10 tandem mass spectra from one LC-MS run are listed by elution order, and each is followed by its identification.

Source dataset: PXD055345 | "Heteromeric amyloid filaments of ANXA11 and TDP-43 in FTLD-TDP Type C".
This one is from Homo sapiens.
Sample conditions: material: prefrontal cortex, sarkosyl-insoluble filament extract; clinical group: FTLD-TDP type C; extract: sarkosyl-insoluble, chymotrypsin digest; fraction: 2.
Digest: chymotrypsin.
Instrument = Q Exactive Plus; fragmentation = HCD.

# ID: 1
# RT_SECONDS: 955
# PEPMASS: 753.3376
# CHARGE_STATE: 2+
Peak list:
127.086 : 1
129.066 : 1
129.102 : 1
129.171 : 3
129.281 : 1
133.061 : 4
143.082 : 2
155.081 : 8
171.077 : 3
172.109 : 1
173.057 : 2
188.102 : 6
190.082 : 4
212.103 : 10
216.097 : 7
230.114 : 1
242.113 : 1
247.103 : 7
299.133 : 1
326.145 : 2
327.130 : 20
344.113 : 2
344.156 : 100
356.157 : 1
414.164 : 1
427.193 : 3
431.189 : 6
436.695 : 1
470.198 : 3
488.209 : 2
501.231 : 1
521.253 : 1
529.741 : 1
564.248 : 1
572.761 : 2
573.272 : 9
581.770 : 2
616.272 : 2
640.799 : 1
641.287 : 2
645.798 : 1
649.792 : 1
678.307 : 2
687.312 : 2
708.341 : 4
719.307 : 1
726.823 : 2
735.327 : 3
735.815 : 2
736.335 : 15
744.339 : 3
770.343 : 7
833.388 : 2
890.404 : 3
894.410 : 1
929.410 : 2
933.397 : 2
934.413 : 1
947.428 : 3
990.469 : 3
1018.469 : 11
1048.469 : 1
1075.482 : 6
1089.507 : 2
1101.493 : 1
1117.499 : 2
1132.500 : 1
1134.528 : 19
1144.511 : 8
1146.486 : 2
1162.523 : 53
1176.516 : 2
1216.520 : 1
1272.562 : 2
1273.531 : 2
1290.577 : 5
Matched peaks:
133.061,y1+
190.082,y2+
247.103,y3+
344.156,y4+
431.189,y5+
488.209,y6+
616.272,y7+
770.343,y9+
933.397,y10+
1089.507,y11+
1290.577,y14+
645.798,y14++
216.097,b2+
573.272,b6+
736.335,b7+
833.388,b8+
890.404,b9+
1018.469,b10+
1075.482,b11+
1162.523,b12+
581.770,b12++
687.312,b15++
173.057,y2-NH3+
326.145,y4-H2O+
327.130,y4-NH3+
414.164,y5-NH3+
470.198,y6-H2O+
1216.520,y13-NH3+
1272.562,y14-H2O+
719.307,b7-NH3+
501.231,b10-NH3++
529.741,b11-NH3++
1144.511,b12-H2O+
572.761,b12-H2O++
649.792,b14-H2O++
678.307,b15-H2O++
188.102,a2+
708.341,a7+
990.469,a10+
1134.528,a12+
744.339,prec-H2O++
127.086,int. PG-CO
155.081,int. PG
212.103,int. PGG
242.113,int. GSP
299.133,int. GSPG
427.193,int. PGQGS
Proposed peptides:
- NTGGSRYPGQGSPGGN | 0.99
Elemental formula: C60H92N22O24
Cleavages seen: 12 of 15
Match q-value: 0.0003
Organism: Homo sapiens
Neutral mass: 1504.661 Da

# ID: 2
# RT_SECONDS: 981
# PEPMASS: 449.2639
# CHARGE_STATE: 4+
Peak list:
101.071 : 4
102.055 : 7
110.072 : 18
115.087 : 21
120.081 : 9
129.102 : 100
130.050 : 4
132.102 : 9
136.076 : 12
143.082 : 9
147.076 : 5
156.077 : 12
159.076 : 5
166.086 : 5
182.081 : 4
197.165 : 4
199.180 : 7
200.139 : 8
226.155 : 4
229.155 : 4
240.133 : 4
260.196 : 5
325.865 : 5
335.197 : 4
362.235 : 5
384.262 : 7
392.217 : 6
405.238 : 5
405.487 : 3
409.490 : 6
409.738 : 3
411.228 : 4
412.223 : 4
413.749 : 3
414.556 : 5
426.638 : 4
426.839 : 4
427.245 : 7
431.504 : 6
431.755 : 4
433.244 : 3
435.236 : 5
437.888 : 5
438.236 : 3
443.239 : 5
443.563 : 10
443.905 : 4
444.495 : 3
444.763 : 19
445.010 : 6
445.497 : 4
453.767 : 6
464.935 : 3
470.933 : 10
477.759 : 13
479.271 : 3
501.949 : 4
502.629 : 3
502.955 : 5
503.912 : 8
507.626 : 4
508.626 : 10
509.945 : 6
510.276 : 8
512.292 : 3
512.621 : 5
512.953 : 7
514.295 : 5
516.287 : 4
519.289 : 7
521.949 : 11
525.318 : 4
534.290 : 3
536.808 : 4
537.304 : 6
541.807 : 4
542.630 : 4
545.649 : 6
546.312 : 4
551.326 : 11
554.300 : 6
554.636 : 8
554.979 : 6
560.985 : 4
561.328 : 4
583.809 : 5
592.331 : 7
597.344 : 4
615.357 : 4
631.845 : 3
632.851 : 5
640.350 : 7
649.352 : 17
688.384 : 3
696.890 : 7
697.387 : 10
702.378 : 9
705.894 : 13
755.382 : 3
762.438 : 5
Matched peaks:
147.076,y1+
477.759,y8++
541.807,y9++
592.331,y10++
649.352,y11++
705.894,y12++
470.933,y12+++
762.438,y13++
508.626,y13+++
551.326,y14+++
431.504,y15++++
143.082,b2+
384.262,b4+
130.050,y1-NH3+
640.350,y11-H2O++
696.890,y12-H2O++
697.387,y12-NH3++
115.087,a2+
444.763,prec-H2O++++
445.010,prec-NH3++++
101.071,immonium Q
110.072,immonium H
431.755,y15++++ isotope
Proposed peptides:
- AAKIINTKKLSARDHQ | 0.99
Elemental formula: C77H136N26O23
Cleavages seen: 9 of 15
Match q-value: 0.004
Neutral mass: 1793.026 Da

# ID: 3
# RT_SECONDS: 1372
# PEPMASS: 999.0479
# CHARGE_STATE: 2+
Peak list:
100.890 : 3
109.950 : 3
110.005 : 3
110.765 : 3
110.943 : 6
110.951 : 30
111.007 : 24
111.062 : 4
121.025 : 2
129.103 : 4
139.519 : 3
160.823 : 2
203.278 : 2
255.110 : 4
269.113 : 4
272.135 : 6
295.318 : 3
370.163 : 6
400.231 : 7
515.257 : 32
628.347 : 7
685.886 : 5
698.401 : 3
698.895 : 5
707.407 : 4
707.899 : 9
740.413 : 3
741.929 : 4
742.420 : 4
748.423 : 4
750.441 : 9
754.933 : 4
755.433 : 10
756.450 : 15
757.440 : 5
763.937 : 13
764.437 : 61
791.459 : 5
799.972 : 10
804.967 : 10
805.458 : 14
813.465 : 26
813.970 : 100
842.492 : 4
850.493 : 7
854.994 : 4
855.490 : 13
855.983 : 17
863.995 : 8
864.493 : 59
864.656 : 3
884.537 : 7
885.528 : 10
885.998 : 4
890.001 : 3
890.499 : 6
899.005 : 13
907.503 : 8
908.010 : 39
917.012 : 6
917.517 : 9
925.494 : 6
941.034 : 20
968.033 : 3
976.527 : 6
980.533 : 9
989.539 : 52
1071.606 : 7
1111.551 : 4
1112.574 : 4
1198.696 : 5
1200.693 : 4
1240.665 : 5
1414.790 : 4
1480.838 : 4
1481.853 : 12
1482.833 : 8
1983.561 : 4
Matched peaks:
269.113,y2+
370.163,y3+
925.494,y8+
1111.551,y10+
1480.838,y13+
272.135,b2+
400.231,b3+
515.257,b4+
628.347,b5+
756.450,b6+
884.537,b7+
1198.696,b10+
707.407,b12++
763.937,b13++
813.465,b14++
863.995,b15++
907.503,b16++
255.110,b2-NH3+
698.401,b12-H2O++
754.933,b13-H2O++
755.433,b13-NH3++
804.967,b14-NH3++
854.994,b15-H2O++
855.490,b15-NH3++
899.005,b16-NH3++
989.539,prec-NH3++
764.437,b13++ isotope
813.970,b14++ isotope
864.493,b15++ isotope
908.010,b16++ isotope
1481.853,y13+ isotope
Proposed peptides:
- DRKDIKKGEKNTIVTSY with an M+2 precursor | 0.99
Elemental formula: C86H147N25O29
Cleavages seen: 13 of 16
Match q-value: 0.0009
Organism: Homo sapiens
Neutral mass: 1996.081 Da (M+2 peak)

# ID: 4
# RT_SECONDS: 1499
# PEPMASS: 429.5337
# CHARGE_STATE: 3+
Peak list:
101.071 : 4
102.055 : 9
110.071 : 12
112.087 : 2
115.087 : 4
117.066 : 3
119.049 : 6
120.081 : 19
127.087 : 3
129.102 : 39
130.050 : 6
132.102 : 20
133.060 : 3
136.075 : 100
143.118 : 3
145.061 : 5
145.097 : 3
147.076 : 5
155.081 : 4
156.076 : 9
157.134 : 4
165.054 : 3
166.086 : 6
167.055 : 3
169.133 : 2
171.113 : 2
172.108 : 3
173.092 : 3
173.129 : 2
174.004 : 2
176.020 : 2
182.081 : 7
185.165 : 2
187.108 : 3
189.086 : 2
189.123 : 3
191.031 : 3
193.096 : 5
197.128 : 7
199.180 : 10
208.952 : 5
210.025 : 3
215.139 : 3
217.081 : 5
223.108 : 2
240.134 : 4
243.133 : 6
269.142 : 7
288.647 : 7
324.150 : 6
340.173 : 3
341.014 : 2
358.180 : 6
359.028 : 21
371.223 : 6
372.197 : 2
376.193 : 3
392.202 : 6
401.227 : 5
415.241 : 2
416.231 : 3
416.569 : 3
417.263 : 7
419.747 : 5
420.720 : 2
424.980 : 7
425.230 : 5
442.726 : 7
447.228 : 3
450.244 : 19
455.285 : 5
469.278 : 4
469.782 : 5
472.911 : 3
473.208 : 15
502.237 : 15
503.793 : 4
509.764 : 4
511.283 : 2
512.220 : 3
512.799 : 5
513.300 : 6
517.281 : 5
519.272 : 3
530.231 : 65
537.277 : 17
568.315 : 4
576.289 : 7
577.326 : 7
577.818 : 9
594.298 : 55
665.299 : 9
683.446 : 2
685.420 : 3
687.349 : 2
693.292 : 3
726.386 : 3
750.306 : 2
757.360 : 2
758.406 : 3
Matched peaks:
166.086,y1+
223.108,y2+
450.244,y4+
537.277,y5+
269.142,y5++
594.298,y6+
757.360,y7+
358.180,b4+
473.208,b5+
530.231,b6+
693.292,b7+
376.193,y3-NH3+
576.289,y6-H2O+
288.647,y6-H2O++
340.173,b4-H2O+
512.220,b6-H2O+
502.237,a6+
665.299,a7+
117.066,int. GS-CO
145.061,int. GS
372.197,int. GSGR[+14.0157]
112.087,immonium R-NH3
120.081,immonium F
136.075,immonium Y
Proposed peptides:
- RGGSDGYGSGR[+14.0157]GF | 0.90
Elemental formula: C53H79N19O19
Cleavages seen: 8 of 12
Organism: Homo sapiens
Neutral mass: 1285.579 Da

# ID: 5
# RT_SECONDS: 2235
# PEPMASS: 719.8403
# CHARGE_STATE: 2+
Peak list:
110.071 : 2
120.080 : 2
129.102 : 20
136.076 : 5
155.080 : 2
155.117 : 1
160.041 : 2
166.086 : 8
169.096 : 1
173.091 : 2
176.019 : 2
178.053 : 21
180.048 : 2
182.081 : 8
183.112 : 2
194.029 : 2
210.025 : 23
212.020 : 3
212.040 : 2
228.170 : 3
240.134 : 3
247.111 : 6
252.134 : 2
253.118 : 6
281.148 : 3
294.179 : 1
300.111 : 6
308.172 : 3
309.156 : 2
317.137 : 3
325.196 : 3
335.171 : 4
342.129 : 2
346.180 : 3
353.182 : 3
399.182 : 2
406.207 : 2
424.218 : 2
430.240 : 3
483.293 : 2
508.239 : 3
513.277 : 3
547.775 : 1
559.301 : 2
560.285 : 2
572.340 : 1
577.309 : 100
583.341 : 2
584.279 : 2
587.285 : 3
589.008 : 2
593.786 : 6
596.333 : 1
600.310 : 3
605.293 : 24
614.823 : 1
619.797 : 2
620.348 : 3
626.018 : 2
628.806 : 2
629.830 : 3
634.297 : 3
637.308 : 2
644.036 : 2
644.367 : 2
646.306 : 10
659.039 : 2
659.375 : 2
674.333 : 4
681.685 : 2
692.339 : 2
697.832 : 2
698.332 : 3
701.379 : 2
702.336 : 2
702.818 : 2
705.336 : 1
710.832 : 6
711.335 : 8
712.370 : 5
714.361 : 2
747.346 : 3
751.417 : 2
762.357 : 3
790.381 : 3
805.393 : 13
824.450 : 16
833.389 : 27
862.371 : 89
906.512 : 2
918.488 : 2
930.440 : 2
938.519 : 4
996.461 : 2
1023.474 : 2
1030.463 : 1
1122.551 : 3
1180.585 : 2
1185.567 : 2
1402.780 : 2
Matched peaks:
166.086,y1+
253.118,y2+
577.309,y5+
692.339,y6+
1023.474,y9+
1122.551,y10+
317.137,b2+
747.346,b6+
862.371,b7+
1030.463,b9+
593.786,b10++
559.301,y5-H2O+
560.285,y5-NH3+
300.111,b2-NH3+
399.182,b3-NH3+
710.832,prec-H2O++
169.096,int. PA
325.196,int. PAR
342.129,int. EDP
120.080,immonium F
711.335,prec-H2O++ isotope
Proposed peptides:
- C[+57.0215]RVTTEDPARSF | 0.99
Elemental formula: C59H95N19O21S
Cleavages seen: 7 of 11
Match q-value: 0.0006
Organism: Homo sapiens
Neutral mass: 1437.666 Da

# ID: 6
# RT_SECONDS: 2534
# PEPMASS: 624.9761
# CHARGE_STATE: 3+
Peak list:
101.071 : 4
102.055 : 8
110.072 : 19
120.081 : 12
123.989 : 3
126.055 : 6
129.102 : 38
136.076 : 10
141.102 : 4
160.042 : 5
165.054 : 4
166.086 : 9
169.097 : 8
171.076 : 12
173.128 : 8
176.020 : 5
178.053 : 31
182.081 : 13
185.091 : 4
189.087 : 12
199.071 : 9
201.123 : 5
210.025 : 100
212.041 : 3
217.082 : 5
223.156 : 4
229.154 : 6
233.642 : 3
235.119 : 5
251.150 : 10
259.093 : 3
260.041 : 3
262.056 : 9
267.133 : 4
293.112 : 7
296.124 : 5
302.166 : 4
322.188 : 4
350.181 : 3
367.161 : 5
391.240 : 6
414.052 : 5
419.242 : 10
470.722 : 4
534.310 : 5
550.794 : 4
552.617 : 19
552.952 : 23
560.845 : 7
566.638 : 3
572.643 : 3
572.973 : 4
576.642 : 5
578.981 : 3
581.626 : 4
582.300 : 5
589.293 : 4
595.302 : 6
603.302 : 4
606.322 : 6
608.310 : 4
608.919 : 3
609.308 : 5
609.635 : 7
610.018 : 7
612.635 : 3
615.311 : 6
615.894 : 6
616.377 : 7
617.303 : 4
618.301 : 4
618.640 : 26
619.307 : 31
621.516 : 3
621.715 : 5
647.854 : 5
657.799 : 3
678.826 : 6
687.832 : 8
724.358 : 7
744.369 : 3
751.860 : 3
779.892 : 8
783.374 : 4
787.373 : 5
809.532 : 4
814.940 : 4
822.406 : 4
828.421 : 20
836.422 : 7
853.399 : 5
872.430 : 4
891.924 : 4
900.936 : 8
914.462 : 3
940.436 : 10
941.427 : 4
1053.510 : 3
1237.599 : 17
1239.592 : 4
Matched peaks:
182.081,y1+
233.642,y3++
724.358,y5+
853.399,y6+
940.436,y7+
470.722,y7++
1053.510,y8+
1237.599,y10+
619.307,y10++
687.832,y11++
744.369,y12++
779.892,y13++
828.421,y14++
552.617,y14+++
581.626,y15+++
217.082,b2+
678.826,y11-H2O++
199.071,b2-H2O+
296.124,b3-H2O+
367.161,b4-H2O+
617.303,b6-H2O+
914.462,b9-H2O+
102.055,a1+
189.087,a2+
618.640,prec-H2O+++
322.188,int. ALH
110.072,immonium H
136.076,immonium Y
552.952,y14+++ isotope
618.301,b6-H2O+ isotope
Proposed peptides:
- ESPALHPSISEEERKY with an M+1 precursor | 0.99
Elemental formula: C81H126N22O29
Cleavages seen: 12 of 15
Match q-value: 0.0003
Organism: Homo sapiens
Neutral mass: 1871.906 Da (M+1 peak)

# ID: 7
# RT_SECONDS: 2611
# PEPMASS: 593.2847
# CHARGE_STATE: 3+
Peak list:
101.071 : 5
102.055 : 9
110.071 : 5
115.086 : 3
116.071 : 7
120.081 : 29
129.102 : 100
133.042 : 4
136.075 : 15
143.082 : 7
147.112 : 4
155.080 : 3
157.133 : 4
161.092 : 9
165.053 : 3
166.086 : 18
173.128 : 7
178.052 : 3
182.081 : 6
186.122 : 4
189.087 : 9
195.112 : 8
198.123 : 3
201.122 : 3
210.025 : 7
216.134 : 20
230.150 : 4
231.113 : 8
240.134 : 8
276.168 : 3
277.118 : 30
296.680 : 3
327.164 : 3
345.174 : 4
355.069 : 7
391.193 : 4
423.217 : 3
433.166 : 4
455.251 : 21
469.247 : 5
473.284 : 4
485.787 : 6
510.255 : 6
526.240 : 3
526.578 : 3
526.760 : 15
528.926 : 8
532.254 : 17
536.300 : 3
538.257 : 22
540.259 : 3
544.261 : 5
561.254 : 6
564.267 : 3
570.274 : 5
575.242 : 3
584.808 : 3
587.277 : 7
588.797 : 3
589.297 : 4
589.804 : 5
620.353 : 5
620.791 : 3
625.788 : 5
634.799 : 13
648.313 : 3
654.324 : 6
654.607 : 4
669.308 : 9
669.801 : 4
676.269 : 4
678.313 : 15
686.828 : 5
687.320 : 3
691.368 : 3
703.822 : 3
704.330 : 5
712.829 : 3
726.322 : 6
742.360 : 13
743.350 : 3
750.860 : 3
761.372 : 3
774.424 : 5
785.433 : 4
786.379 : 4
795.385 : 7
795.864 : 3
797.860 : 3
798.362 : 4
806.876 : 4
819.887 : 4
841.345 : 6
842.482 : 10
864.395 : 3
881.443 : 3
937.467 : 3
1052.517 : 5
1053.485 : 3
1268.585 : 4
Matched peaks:
166.086,y1+
423.217,y3+
510.255,y4+
726.322,y6+
841.345,y7+
795.385,y13++
189.087,b2+
473.284,b4+
620.353,b5+
774.424,b7+
469.247,b8++
1052.517,b9+
526.760,b9++
570.274,b10++
1268.585,b11+
634.799,b11++
678.313,b12++
742.360,b13++
806.876,b14++
277.118,y2-H2O+
786.379,y13-H2O++
625.788,b11-H2O++
669.308,b12-H2O++
669.801,b12-NH3++
798.362,b14-NH3++
161.092,a2+
587.277,prec-H2O+++
327.164,int. ESK-H2O
345.174,int. ESK
102.055,immonium E
120.081,immonium F
136.075,immonium Y
Proposed peptides:
- STKRFPGYDSESKEF | 0.99
Elemental formula: C79H116N20O27
Cleavages seen: 11 of 14
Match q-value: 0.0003
Organism: Homo sapiens
Neutral mass: 1776.832 Da

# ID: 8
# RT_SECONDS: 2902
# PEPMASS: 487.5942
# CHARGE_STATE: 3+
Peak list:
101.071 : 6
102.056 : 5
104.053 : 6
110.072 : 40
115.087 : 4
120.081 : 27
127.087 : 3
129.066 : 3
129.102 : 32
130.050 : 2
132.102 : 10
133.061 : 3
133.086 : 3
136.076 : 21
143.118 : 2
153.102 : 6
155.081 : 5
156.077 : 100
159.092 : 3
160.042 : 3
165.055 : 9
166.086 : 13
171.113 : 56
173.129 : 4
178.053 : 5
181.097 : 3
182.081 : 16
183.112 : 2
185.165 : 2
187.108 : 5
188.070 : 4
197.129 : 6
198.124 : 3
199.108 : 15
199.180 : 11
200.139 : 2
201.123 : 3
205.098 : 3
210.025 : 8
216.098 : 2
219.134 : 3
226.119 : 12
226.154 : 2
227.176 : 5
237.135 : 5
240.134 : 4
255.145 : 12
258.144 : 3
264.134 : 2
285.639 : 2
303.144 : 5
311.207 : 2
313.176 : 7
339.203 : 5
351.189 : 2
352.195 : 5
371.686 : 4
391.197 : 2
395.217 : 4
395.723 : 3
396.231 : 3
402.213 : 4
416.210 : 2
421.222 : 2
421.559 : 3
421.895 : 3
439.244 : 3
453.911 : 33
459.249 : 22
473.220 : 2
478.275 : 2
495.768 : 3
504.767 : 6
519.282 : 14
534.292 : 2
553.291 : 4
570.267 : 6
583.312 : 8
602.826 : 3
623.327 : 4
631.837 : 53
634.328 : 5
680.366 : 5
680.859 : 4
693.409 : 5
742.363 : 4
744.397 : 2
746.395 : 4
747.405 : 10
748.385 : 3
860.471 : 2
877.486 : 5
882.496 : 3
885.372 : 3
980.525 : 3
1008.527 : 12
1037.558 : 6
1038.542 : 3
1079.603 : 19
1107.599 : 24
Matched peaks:
156.077,y1+
255.145,y2+
473.220,y4+
570.267,y5+
285.639,y5++
1037.558,y9+
519.282,y9++
583.312,y10++
631.837,y11++
421.559,y11+++
680.366,y12++
453.911,y12+++
199.108,b2+
237.135,y2-H2O+
623.327,y11-NH3++
181.097,b2-H2O+
171.113,a2+
693.409,int. PQPRTL
101.071,immonium Q
104.053,immonium M
110.072,immonium H
421.895,y11+++ isotope
Proposed peptides:
- TPPQPRTLPSMVH | 0.99
Elemental formula: C64H105N19O18S
Cleavages seen: 8 of 12
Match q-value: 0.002
Organism: Homo sapiens
Neutral mass: 1459.761 Da

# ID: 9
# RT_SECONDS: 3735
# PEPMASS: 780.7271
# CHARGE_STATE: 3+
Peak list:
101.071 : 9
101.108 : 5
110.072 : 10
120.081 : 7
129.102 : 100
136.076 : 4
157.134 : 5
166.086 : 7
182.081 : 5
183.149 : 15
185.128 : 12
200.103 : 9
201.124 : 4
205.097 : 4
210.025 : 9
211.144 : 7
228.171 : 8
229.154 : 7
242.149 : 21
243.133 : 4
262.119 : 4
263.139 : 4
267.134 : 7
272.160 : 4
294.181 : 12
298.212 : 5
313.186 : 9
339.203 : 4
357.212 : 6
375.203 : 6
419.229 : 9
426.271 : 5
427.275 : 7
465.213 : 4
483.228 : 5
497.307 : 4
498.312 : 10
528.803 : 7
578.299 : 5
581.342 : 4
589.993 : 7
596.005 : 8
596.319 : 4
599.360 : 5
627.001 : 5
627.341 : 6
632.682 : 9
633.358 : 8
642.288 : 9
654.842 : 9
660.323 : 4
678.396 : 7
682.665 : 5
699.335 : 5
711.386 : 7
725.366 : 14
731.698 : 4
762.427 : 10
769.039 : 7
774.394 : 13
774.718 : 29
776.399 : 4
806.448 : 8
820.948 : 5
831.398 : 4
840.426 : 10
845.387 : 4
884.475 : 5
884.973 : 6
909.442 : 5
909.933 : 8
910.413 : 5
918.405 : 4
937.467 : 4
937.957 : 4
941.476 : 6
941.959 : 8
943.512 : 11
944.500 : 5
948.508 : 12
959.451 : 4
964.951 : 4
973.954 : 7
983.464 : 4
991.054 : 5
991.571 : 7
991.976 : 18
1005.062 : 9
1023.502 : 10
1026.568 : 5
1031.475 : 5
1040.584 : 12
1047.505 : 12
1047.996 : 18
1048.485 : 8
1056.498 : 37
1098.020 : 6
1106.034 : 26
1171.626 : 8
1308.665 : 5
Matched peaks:
166.086,y1+
294.181,y2+
678.396,y5+
806.448,y6+
943.512,y7+
528.803,y8++
1171.626,y9+
1308.665,y10+
654.842,y10++
711.386,y11++
840.426,y13++
941.476,y15++
991.976,y16++
1056.498,y17++
1106.034,y18++
228.171,b2+
357.212,b3+
660.323,b6+
918.405,b8+
1031.475,b9+
642.288,b11++
831.398,b14++
909.442,b15++
1023.502,b17++
983.464,y16-NH3++
1047.505,y17-H2O++
1047.996,y17-NH3++
211.144,b2-NH3+
339.203,b3-H2O+
101.108,a1+
774.394,prec-H2O+++
774.718,prec-NH3+++
101.071,immonium Q
110.072,immonium H
120.081,immonium F
Proposed peptides:
- KVETSDEEIHDLHQRIDKF with an M+1 precursor | 0.99
Elemental formula: C101H159N29O35
Cleavages seen: 15 of 18
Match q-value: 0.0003
Organism: Homo sapiens
Neutral mass: 2339.159 Da (M+1 peak)

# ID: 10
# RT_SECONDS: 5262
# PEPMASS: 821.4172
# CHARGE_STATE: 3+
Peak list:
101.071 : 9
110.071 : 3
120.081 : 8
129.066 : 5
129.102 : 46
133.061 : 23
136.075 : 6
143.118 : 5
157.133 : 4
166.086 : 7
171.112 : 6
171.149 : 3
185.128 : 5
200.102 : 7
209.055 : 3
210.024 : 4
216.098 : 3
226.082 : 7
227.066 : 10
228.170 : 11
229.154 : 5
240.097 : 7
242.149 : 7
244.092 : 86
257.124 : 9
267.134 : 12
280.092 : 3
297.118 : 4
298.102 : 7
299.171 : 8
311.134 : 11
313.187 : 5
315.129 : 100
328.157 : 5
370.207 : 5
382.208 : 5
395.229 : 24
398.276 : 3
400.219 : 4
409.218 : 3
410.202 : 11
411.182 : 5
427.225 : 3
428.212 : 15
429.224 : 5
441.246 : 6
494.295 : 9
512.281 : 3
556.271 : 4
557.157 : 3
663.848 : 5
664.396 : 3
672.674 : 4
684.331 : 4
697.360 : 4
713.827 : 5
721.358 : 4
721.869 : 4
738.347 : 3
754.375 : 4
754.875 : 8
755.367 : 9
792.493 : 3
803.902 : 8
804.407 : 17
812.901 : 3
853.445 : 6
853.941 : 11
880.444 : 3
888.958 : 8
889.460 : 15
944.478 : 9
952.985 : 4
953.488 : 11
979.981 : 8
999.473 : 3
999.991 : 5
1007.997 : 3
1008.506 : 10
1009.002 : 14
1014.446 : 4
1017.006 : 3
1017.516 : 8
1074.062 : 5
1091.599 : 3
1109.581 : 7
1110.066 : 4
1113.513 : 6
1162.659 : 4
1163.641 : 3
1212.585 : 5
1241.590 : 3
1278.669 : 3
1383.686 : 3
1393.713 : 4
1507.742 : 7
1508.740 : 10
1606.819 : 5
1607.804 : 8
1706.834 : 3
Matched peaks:
166.086,y1+
267.134,y2+
395.229,y3+
494.295,y4+
664.396,y6+
792.493,y7+
1162.659,y11+
1507.742,y14+
754.375,y14++
1606.819,y15+
803.902,y15++
853.445,y16++
888.958,y17++
952.985,y18++
1017.006,y19++
244.092,b2+
315.129,b3+
428.212,b4+
556.271,b5+
684.331,b6+
755.367,b7+
880.444,y17-NH3++
944.478,y18-NH3++
1007.997,y19-H2O++
1008.506,y19-NH3++
226.082,b2-H2O+
227.066,b2-NH3+
297.118,b3-H2O+
298.102,b3-NH3+
410.202,b4-H2O+
411.182,b4-NH3+
738.347,b7-NH3+
216.098,a2+
400.219,a4+
143.118,int. AV-CO
157.133,int. AL-CO
171.112,int. AV
185.128,int. AL
200.102,int. QA
228.170,int. VK
242.149,int. LQ
257.124,int. QQ
299.171,int. QAV
313.187,int. QAL
370.207,int. LQQ
398.276,int. KAVV
441.246,int. QALQ
101.071,immonium Q
120.081,immonium F
754.875,y14++ isotope
804.407,y15++ isotope
853.941,y16++ isotope
889.460,y17++ isotope
953.488,y18++ isotope
1009.002,y19-NH3++ isotope
1017.516,y19++ isotope
1508.740,y14+ isotope
Proposed peptides:
- DQALQQAVVDDDANNAKAVVKTF with an M+2 precursor | 0.85
- DQALQQAVVDDDAN[+0.9840]NAKAVVKTF with an M+1 precursor | 0.05
- DQALQQAVVDDDANN[+0.9840]AKAVVKTF with an M+1 precursor | 0.05
Elemental formula: C105H170N30O38
Cleavages seen: 15 of 22
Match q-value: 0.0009
Organism: Homo sapiens
Neutral mass: 2461.230 Da (M+2 peak)